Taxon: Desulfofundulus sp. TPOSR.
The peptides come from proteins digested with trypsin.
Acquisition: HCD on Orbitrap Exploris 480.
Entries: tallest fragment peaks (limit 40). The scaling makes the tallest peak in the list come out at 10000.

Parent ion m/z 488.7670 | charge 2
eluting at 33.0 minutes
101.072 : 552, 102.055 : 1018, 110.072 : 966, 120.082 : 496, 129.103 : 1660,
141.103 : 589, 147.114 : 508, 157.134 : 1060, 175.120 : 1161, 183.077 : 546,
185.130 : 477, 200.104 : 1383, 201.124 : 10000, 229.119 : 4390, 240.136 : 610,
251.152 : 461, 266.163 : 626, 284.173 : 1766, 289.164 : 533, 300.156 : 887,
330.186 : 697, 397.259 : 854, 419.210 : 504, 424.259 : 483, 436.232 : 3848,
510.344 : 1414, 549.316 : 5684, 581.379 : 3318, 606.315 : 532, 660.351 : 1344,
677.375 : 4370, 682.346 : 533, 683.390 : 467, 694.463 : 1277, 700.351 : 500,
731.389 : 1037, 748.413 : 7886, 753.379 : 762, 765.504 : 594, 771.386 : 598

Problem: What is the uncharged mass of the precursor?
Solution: 975.519 Da, found by subtracting 1.00728 from the m/z and multiplying the difference by 2.

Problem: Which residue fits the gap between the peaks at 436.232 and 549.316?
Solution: The two peaks differ by 113.084; this matches leucine or isoleucine (L/I), residue mass 113.084.

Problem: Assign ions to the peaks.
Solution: 175.120 (y1); 289.164 (y2); 436.232 (y3); 549.316 (y4); 677.375 (y5); 748.413 (y6); 229.119 (b2); 300.156 (b3); 419.210 (y3-NH3); 660.351 (y5-NH3); 731.389 (y6-NH3); 201.124 (a2); 157.134 (int. LA-CO); 185.130 (int. LA); 200.104 (int. AQ); 101.072 (Q immonium); 120.082 (F immonium)

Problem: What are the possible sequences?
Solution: DLAQIFNR (prob. 0.99)
Likely co-fragmented peptide: EKAIEEALALLHK (3+), giving 147.114 (y1); 284.173 (y2); 397.259 (y3); 510.344 (y4); 581.379 (y5); 694.463 (y6); 700.351 (b6); 765.504 (y7); 771.386 (b7)